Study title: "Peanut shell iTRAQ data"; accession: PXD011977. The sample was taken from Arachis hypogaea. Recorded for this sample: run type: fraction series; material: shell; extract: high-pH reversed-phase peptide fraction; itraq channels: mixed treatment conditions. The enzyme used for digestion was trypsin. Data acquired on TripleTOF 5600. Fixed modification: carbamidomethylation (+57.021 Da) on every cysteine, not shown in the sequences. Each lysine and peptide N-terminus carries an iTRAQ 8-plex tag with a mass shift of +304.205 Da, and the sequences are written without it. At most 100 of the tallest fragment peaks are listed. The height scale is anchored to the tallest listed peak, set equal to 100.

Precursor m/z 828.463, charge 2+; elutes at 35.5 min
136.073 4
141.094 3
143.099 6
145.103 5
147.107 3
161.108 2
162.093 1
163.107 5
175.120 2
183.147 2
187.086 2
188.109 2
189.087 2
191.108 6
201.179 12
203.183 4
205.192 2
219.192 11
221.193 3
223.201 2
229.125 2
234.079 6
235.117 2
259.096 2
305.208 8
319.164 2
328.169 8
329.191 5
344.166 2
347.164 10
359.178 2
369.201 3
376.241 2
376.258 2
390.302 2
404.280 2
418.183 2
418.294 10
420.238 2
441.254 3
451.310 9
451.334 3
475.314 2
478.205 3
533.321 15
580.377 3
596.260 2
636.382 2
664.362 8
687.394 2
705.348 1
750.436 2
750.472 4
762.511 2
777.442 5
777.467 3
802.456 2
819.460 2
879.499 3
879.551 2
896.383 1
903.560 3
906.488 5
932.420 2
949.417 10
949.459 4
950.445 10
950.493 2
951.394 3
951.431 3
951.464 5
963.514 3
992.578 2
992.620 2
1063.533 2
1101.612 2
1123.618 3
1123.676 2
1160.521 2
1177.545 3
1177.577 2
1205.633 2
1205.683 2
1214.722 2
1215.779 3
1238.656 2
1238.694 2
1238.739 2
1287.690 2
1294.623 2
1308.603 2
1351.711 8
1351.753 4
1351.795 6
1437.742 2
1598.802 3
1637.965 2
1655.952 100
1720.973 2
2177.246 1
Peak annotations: 1655.952 [parent+], 533.321 [b(2)+], 418.294 [b(1)+], 451.310 [y(1)+], 664.362 [b(3)+], 906.488 [b(5)+], 777.442 [b(4)+], 750.472 [y(4)+], 879.499 [y(5)+], 963.514 [b(6)+], 1123.618 [y(7)+], 1205.633 [b(8)+], 819.460 [parent-H2O++], 1238.656 [y(8)+], 992.578 [y(6)+], 390.302 [a(1)+]
Best candidate: IDMIEGLEK, 0.99
Mods: only the fixed ones
Chemical formula: C59[13C]14H126N16[15N]2O22S
Monoisotopic mass: 1654.9425 Da
Share of listed intensity explained: 39%
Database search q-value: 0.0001
Precursor neutral mass: 1654.911 Da
Residues the ladder does not order: L7-E8